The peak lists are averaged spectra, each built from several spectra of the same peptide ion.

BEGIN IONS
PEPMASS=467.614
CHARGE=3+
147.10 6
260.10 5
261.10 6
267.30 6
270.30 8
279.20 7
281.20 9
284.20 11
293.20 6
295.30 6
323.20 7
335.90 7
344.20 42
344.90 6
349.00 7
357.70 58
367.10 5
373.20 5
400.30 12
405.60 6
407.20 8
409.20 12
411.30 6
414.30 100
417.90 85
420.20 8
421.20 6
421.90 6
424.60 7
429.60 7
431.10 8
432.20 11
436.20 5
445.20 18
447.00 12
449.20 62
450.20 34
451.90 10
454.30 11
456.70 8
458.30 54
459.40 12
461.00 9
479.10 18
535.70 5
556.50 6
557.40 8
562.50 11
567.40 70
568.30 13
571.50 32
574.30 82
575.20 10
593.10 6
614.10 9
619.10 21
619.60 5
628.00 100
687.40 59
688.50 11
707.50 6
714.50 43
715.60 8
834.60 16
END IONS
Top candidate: SRPLLFLENAIK (99%)
Elemental formula: C65H109N17O17
Explained intensity: 68%
Bond coverage: 7 of 11
Species: Schizosaccharomyces pombe
Order not fixed by the main ion series: S1-L4, N9-A10
Annotated peaks: 147.10 [y1], 284.20 [b5^2+], 323.20 [b3-H2O], 344.20 [y6^2+], 357.70 [b6^2+], 409.20 [y7-NH3^2+ or y7-H2O^2+], 414.30 [b7^2+], 417.90 [y7^2+], 436.20 [b4-H2O], 445.20 [y4], 454.30 [b4], 479.10 [b8^2+], 557.40 [y5-NH3], 562.50 [b10-H2O^2+], 567.40 [b5], 568.30 [b5 isotope], 571.50 [b10^2+], 574.30 [y5], 575.20 [y5 isotope], 619.10 [b11-H2O^2+], 628.00 [b11^2+], 687.40 [y6], 688.50 [y6 isotope], 714.50 [b6], 715.60 [b6 isotope], 834.60 [y7]

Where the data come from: This sample is of Schizosaccharomyces pombe origin. The technique used to fragment the peptides was CID. Fragment masses are of low resolution, good to about 0.5 m/z.